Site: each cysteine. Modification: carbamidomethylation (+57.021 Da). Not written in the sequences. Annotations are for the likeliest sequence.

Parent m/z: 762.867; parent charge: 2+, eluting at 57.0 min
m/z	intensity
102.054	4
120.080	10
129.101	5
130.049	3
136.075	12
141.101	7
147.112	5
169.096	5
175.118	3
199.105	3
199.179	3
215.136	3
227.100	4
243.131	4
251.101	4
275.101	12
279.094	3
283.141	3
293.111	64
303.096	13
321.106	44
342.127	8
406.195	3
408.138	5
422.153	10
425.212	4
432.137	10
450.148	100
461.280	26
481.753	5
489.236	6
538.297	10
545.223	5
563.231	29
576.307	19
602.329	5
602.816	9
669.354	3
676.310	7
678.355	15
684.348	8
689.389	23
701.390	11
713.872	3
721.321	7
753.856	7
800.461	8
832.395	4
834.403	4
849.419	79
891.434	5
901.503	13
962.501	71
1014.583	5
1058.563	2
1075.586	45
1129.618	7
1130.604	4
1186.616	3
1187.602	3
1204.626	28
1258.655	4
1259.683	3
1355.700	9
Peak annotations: y1 147.112 | y4 461.280 | y5 576.307 | y6 689.389 | y7 849.419 | y7²⁺ 425.212 | y8 962.501 | y8²⁺ 481.753 | y9 1075.586 | y9²⁺ 538.297 | y10 1204.626 | y10²⁺ 602.816 | y11²⁺ 684.348 | b2 321.106 | b3 450.148 | b4 563.231 | b5 676.310 | y1-H2O 129.101 | y7-NH3 832.395 | y9-NH3 1058.563 | y10-H2O 1186.616 | y10-NH3 1187.602 | b2-H2O 303.096 | b3-H2O 432.137 | b4-H2O 545.223 | a1 130.049 | a2 293.111 | a3 422.153 | parent-H2O²⁺ 753.856 | internal-EL-CO 215.136 | internal-EL 243.131 | internal-YEL 406.195 | imm E 102.054 | imm Y 136.075
Sequence: (+42.01)-DYELLCLDGTRK [99%]
Mods: acetylation on the N-terminus
Cleavages seen: 9 of 11
Protein match: Serotransferrin (TF, P02787)
Position in protein: 577-588
Organism: Homo sapiens
Measured neutral mass: 1523.719 Da
Order not fixed by the main ion series: G9-R11
Apparently also in the isolation window: PAPEDLTVVLGQER, charge 2, m/z 762.41; its peaks: b2 169.096 | y1 175.118 | y4 489.236 | y6 701.390 | y7 800.461 | y8 901.503 | y9 1014.583 | y10 1129.618 | y11 1258.655 | y12 1355.700

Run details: The sample material stems from Homo sapiens. Peptides were produced with trypsin as the protease. Fragmented using HCD.